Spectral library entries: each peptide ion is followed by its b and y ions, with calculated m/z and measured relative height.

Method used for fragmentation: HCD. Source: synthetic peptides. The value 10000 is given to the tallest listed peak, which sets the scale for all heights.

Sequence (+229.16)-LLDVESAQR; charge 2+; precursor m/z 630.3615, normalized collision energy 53
799.476;600[b5]  689.358;1000[y6]  670.434;1200[b4]  590.289;200[y5]  571.365;10000[b3]  461.247;1600[y4]  456.338;1801[b2]  374.215;600[y3]  343.254;5200[b1]  303.178;600[y2]
175.119;7300[y1]

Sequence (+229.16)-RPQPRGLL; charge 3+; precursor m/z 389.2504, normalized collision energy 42
780.473;5308[y7]  708.435;1021[b4]  683.420;1021[y6]  611.383;1021[b3]  555.361;8774[y5]  483.324;9795[b2]  461.283;612[b6 2+]  458.309;1224[y4]  432.772;816[b5 2+]  390.740;408[y7 2+]
386.271;2041[b1]  354.721;3674[b4 2+]  306.195;10000[b3 2+]  245.186;612[y2]  242.166;816[b2 2+]  193.639;4490[b1 2+]  132.102;9590[y1]

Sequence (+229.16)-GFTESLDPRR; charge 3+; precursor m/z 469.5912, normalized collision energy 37
979.493;2600[b7]  864.466;300[b6]  751.382;1000[b5]  664.350;1300[b4]  535.308;900[b3]  434.260;800[b2]  428.273;800[y3]  372.212;300[y6 2+]  287.192;400[b1]  214.640;10000[y3 2+]
175.119;1801[y1]

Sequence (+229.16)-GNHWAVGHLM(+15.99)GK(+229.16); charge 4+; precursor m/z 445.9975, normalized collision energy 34
951.500;900[b7]  894.478;500[b6]  795.410;600[b5]  724.373;400[b4]  693.417;1899[y4]  622.345;1000[y9 2+]  580.333;3201[y3]  544.783;1300[b8 2+]  538.294;10000[b3]  529.305;4199[y8 2+]
493.786;1700[y7 2+]  476.254;1899[b7 2+]  447.743;700[b6 2+]  444.252;2800[y6 2+]  433.297;7900[y2]  415.741;1600[y5 2+]  401.235;9102[b2]  398.209;2900[b5 2+]  376.276;1500[y1]  363.524;800[b8 3+]
362.690;2800[b4 2+]  347.212;500[y4 2+]  290.670;600[y3 2+]  287.192;800[b1]  269.650;2300[b3 2+]

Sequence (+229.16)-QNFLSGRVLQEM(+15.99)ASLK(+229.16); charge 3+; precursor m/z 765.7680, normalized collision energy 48
1244.731;300[b9]  876.478;1100[b6]  819.456;1300[b5]  751.420;400[b11 2+]  732.424;3899[b4]  686.899;900[b10 2+]  647.429;2000[y4]  622.869;500[b9 2+]  619.340;5698[b3]  576.392;2600[y3]
566.327;500[b8 2+]  516.793;2400[b7 2+]  489.360;3601[y2]  472.272;7002[b2]  376.276;10000[y1]  358.229;6201[b1]  120.081;3601[imm. F]

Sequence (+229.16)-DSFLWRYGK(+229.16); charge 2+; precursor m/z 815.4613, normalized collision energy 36
1285.725;2200[y8]  1198.693;500[y7]  1051.625;500[y6]  1034.562;600[b6]  938.541;700[y5]  878.461;700[b5]  752.462;500[y4]  692.382;1899[b4]  643.366;10000[y8 2+]  627.827;200[b8 2+]
599.850;200[y7 2+]  596.361;1899[y3]  579.298;1200[b3]  526.316;300[y6 2+]  517.785;300[b6 2+]  469.774;300[y5 2+]  433.297;1300[y2]  432.229;1000[b2]  376.276;2100[y1]  345.197;2600[b1]

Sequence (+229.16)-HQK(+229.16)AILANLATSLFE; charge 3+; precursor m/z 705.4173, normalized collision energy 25
984.096;615[b14 2+]  910.562;5229[b13 2+]  854.020;7231[b12 2+]  810.503;4460[b11 2+]  759.980;7231[b10 2+]  724.461;3999[b9 2+]  667.919;2000[b8 2+]  610.898;769[b7 2+]  596.293;615[y5]  575.379;769[b6 2+]
518.837;769[b5 2+]  495.245;615[y4]  408.213;461[y3]  295.129;10000[y2]  148.060;1230[y1]

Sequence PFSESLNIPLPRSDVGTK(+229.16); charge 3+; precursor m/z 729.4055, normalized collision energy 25
1298.763;100[y10]  1098.583;200[b10]  1045.078;2000[y17 2+]  971.544;7798[y16 2+]  928.028;1400[y15 2+]  888.446;1600[b8]  863.507;2900[y14 2+]  835.472;100[y6]  819.991;1700[y13 2+]  777.402;300[b14 2+]
775.362;600[b7]  763.449;3401[y12 2+]  706.427;1899[y11 2+]  676.372;300[b12 2+]  661.319;400[b6]  649.885;10000[y10 2+]  633.413;300[y4]  601.359;300[y9 2+]  548.235;300[b5]  544.817;1400[y8 2+]
534.345;200[y3]  477.323;100[y2]  461.203;700[b4]  376.276;500[y1]  332.160;700[b3]  245.128;1801[b2]

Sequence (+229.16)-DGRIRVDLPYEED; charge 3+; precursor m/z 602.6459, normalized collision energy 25
836.946;857[b12 2+]  772.425;3713[b11 2+]  765.330;2856[y6]  731.370;2713[y12 2+]  707.904;1714[b10 2+]  652.246;1000[y5]  626.372;286[b9 2+]  577.846;2856[b8 2+]  521.304;10000[b7 2+]  414.256;286[b5 2+]
392.130;286[y3]  345.197;1714[b1]  279.664;143[b3 2+]  263.087;857[y2]  134.045;714[y1]

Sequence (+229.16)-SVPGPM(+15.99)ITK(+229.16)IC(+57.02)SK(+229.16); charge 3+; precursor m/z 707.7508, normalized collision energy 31
1194.728;300[y6]  1093.680;300[y5]  903.025;900[y12 2+]  873.488;300[b12 2+]  853.491;10000[y11 2+]  829.972;300[b11 2+]  814.433;300[b6]  804.965;400[y10 2+]  776.454;800[y9 2+]  749.957;600[b10 2+]
736.422;900[y4]  693.415;1000[b9 2+]  667.398;400[b5]  654.410;600[y7 2+]  623.338;1200[y3]  597.868;900[y6 2+]  570.345;600[b4]  547.344;800[y5 2+]  463.308;600[y2]  416.271;5698[b2]
376.276;700[y1]  317.202;1801[b1]